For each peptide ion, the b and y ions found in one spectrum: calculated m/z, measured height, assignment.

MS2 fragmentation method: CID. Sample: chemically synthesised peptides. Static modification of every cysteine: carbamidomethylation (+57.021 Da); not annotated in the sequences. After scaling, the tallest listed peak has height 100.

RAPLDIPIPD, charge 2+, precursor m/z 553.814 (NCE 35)
{876.530, 100} b8, {231.098, 61} y2, {666.393, 24} b6, {441.234, 18} y4, {382.227, 5} b7(2+), {487.295, 4} b9(2+), {438.769, 4} b8(2+), {879.482, 1} y8, {763.446, 1} b7, {344.182, 1} y3
{228.146, 1} b2, {669.345, 1} y6, {333.700, 1} b6(2+), {973.583, 1} b9, {782.429, 1} y7

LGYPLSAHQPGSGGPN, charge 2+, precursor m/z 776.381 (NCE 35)
{609.797, 100} y13(2+), {585.263, 56} y7, {967.500, 56} b9, {1008.449, 28} y11, {691.328, 26} y14(2+), {1322.649, 21} b14, {1218.586, 19} y13, {1208.606, 15} b12, {850.380, 14} y9, {921.417, 14} y10
{839.441, 11} b8, {710.354, 10} b15(2+), {1121.533, 10} y12, {1121.574, 10} b11, {1265.627, 10} b13, {713.321, 8} y8, {544.313, 8} b5, {702.382, 6} b7, {631.345, 5} b6, {431.188, 5} y5
{431.229, 5} b4, {230.114, 5} y2, {344.156, 5} y4, {719.839, 4} y15(2+), {287.135, 4} y3, {661.828, 4} b14(2+), {1064.552, 3} b10, {334.176, 3} b3, {488.210, 2} y6, {633.317, 1} b13(2+)
{561.270, 1} y12(2+), {561.291, 1} b11(2+), {604.807, 1} b12(2+), {504.728, 1} y11(2+), {461.212, 1} y10(2+), {484.253, 1} b9(2+), {1438.671, 1} y15

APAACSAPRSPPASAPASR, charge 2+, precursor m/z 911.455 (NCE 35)
{853.453, 100} y9, {1392.669, 44} b15, {969.457, 35} b10, {940.485, 34} y10, {882.425, 30} b9, {632.841, 20} y13(2+), {827.410, 18} y17(2+), {430.241, 17} y4, {756.373, 15} y15(2+), {756.400, 15} y8
{1647.791, 13} b18, {875.936, 13} y18(2+), {676.357, 12} y14(2+), {588.310, 11} y6, {597.323, 10} y12(2+), {1234.600, 9} b13, {1321.632, 8} b14, {501.278, 8} y5, {629.271, 6} b7, {1193.639, 5} y12
{558.234, 5} b6, {311.171, 5} b4, {659.347, 4} y7, {471.202, 4} b5, {780.883, 3} b17(2+), {824.399, 3} b18(2+), {1560.759, 3} b17, {427.230, 3} y9(2+), {726.324, 2} b8, {1489.722, 2} b16
{485.232, 2} b10(2+), {661.320, 2} b14(2+), {745.364, 2} b16(2+), {333.188, 1} y3, {1511.738, 1} y15, {582.285, 1} b12(2+), {1351.708, 1} y14, {262.151, 1} y2

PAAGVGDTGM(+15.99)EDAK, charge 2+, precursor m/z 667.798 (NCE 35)
{939.372, 100} y9, {396.224, 29} b5, {767.324, 28} y7, {1166.499, 26} y12, {568.273, 21} b7, {1095.462, 20} y11, {1117.447, 16} b12, {297.156, 15} b4, {583.753, 15} y12(2+), {882.351, 13} y8
{1038.441, 12} y10, {240.134, 9} b3, {1188.484, 6} b13, {1002.420, 6} b11, {218.150, 4} y2, {333.177, 4} y3, {1237.536, 4} y13, {619.272, 4} y13(2+), {519.724, 3} y10(2+), {453.246, 3} b6
{873.377, 2} b10, {609.255, 2} y5, {462.219, 2} y4, {548.235, 1} y11(2+), {726.342, 1} b9, {470.190, 1} y9(2+), {441.679, 1} y8(2+)

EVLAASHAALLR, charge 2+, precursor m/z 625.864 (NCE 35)
{511.809, 100} y10(2+), {767.452, 74} y7, {838.489, 70} y8, {909.526, 46} y9, {680.420, 45} y6, {455.267, 34} y9(2+), {543.361, 33} y5, {472.324, 20} y4, {1022.611, 18} y10, {561.343, 11} y11(2+)
{342.202, 11} b3, {401.287, 10} y3, {229.118, 10} b2, {779.405, 10} b8, {1076.610, 10} b11, {850.442, 9} b9, {419.748, 8} y8(2+), {963.526, 8} b10, {413.239, 7} b4, {708.367, 6} b7
{288.203, 6} y2, {484.277, 6} b5, {340.714, 5} y6(2+), {384.230, 4} y7(2+), {482.267, 4} b10(2+), {571.309, 3} b6, {175.119, 1} y1, {425.725, 1} b9(2+), {1121.679, 1} y11

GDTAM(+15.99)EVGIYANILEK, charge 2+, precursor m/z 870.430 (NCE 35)
{1020.572, 100} y9, {850.467, 68} y7, {720.287, 34} b7, {1119.641, 23} y10, {890.392, 21} b9, {687.404, 19} y6, {1248.683, 15} y11, {963.551, 13} y8, {616.366, 12} y5, {1351.620, 12} b13
{1053.456, 10} b10, {1124.493, 9} b11, {389.239, 8} y3, {1395.719, 7} y12, {621.218, 7} b6, {1464.704, 7} b14, {777.308, 6} b8, {698.363, 6} y12(2+), {1593.746, 5} b15, {502.324, 5} y4
{784.405, 3} y14(2+), {492.176, 3} b5, {733.882, 3} y13(2+), {841.919, 3} y15(2+), {1238.536, 2} b12, {276.155, 1} y2, {1466.756, 1} y13, {560.324, 1} y10(2+), {345.140, 1} b4, {274.103, 1} b3
{482.279, 1} y8(2+), {1567.804, 1} y14

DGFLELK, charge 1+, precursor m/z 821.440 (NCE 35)
{706.413, 100} y6, {562.251, 44} b5, {675.335, 32} b6, {320.124, 11} b3, {389.239, 11} y3, {502.324, 9} y4, {433.208, 8} b4, {260.197, 8} y2, {649.392, 5} y5

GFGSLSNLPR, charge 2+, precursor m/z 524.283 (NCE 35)
{586.331, 100} y5, {272.172, 74} y2, {843.468, 53} y8, {699.415, 40} y6, {776.394, 33} b8, {462.235, 27} b5, {499.299, 24} y4, {385.256, 19} y3, {422.238, 17} y8(2+), {786.447, 14} y7
{205.097, 12} b2, {349.151, 11} b4, {262.119, 5} b3, {549.267, 5} b6, {175.119, 5} y1, {350.211, 4} y6(2+), {663.310, 4} b7, {873.446, 2} b9, {393.727, 1} y7(2+)

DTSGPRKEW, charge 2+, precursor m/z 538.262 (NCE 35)
{480.749, 100} y8(2+), {430.225, 37} y7(2+), {436.217, 30} b8(2+), {742.384, 12} b7, {386.709, 11} y6(2+), {772.410, 10} y6, {859.442, 9} y7, {871.427, 8} b8, {715.389, 7} y5, {205.097, 5} y1
{462.235, 4} y3, {217.082, 3} b2, {614.289, 2} b6, {358.198, 1} y5(2+), {618.336, 1} y4, {334.140, 1} y2, {361.135, 1} b4, {304.114, 1} b3

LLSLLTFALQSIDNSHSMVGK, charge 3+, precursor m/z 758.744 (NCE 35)
{743.870, 100} y14(2+), {708.351, 69} y13(2+), {981.012, 67} y18(2+), {587.780, 56} y11(2+), {859.409, 26} y8, {859.529, 26} b8, {540.376, 23} b5, {651.809, 20} y12(2+), {544.264, 19} y10(2+), {427.292, 19} b4
{745.366, 18} y7, {314.207, 17} b3, {487.722, 17} y9(2+), {1081.070, 15} y20(2+), {641.423, 15} b6, {972.613, 14} b9, {974.436, 10} y9, {227.175, 9} b2, {788.492, 8} b7, {1100.671, 8} b10
{430.208, 8} y8(2+), {1187.703, 6} b11, {658.334, 5} y6, {521.275, 5} y5, {1174.552, 5} y11, {1087.520, 5} y10, {1064.559, 3} b20(2+), {877.478, 2} b16(2+), {986.514, 2} b18(2+), {434.243, 2} y4
{303.203, 2} y3, {329.671, 2} y6(2+), {1036.048, 2} b19(2+), {1302.611, 1} y12, {1300.787, 1} b12, {373.187, 1} y7(2+), {261.141, 1} y5(2+), {217.625, 1} y4(2+), {1847.932, 1} y17, {1529.857, 1} b14

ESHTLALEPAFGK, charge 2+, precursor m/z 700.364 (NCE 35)
{832.456, 100} y8, {592.327, 90} y11(2+), {519.293, 74} y5, {761.419, 53} y7, {945.540, 49} y9, {648.335, 40} y6, {1046.588, 38} y10, {881.436, 37} b8, {568.273, 27} b5, {752.394, 26} b7
{639.310, 26} b6, {455.188, 14} b4, {1196.595, 11} b11, {635.843, 11} y12(2+), {351.203, 7} y3, {354.141, 7} b3, {1049.526, 5} b10, {627.312, 3} b12(2+), {1253.616, 3} b12, {204.134, 2} y2
{422.240, 2} y4, {598.801, 1} b11(2+), {1183.647, 1} y11, {525.267, 1} b10(2+), {978.489, 1} b9, {441.222, 1} b8(2+), {416.732, 1} y8(2+), {217.082, 1} b2, {1270.679, 1} y12

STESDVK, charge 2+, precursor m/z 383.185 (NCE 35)
{577.283, 100} y5, {246.181, 49} y2, {189.087, 33} b2, {520.189, 21} b5, {448.240, 15} y4, {147.113, 7} y1, {339.669, 5} y6(2+), {318.130, 5} b3, {405.162, 5} b4, {361.208, 4} y3
{619.257, 3} b6, {678.330, 3} y6, {289.145, 1} y5(2+)